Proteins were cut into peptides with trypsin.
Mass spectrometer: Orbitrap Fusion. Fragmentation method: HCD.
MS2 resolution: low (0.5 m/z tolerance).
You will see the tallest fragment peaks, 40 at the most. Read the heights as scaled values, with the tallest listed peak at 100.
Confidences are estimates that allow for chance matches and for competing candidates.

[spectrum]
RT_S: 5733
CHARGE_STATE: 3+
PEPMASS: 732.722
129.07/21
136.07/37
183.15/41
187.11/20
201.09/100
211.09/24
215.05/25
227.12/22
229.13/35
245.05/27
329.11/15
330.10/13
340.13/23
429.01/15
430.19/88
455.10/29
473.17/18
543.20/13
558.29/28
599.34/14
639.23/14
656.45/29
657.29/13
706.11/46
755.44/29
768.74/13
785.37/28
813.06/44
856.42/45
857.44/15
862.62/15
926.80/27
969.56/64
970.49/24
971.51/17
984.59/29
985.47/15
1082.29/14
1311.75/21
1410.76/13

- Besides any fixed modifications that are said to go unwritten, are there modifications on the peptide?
  No reportable modification.

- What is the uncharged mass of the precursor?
  2195.144 Da, from (m/z − 1.00728) × 3.

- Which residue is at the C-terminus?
  Arginine [R].

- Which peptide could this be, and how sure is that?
  1. EVEDVDVVDNILANLKPGTR - 0.99

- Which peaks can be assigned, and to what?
  430.19 is y4 | 558.29 is y5 +K | 785.37 is y7 +NL | 856.42 is y8 +A | 429.01 is y8++ | 969.56 is y9 +L | 599.34 is y11++ +NI | 1311.75 is y12 +D | 656.45 is y12++ | 1410.76 is y13 +V | 706.11 is y13++ | 755.44 is y14++ +V | 813.06 is y15++ +D | 862.62 is y16++ +V | 984.59 is y18++ +ED | 229.13 is b2 +EV | 473.17 is b4 +ED | 211.09 is b2-H2O | 340.13 is b3-H2O | 455.10 is b4-H2O | 201.09 is a2 | 857.44 is y8 isotope | 970.49 is y9 isotope

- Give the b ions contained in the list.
  b2 and b4.

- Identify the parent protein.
  Protein timeless homolog isoform X1 (timeless.L, A0A8J1M9S8), residues 838 to 857 (not unique: other genes encoding it, 4).

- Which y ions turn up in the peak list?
  y4, y5, y7, y8, y9, y11, y12, y13, y14, y15, y16 and y18.

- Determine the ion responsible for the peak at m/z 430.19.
  Peak at m/z 430.19, assigned y4: the last 4 residues (PGTR), charge 1+.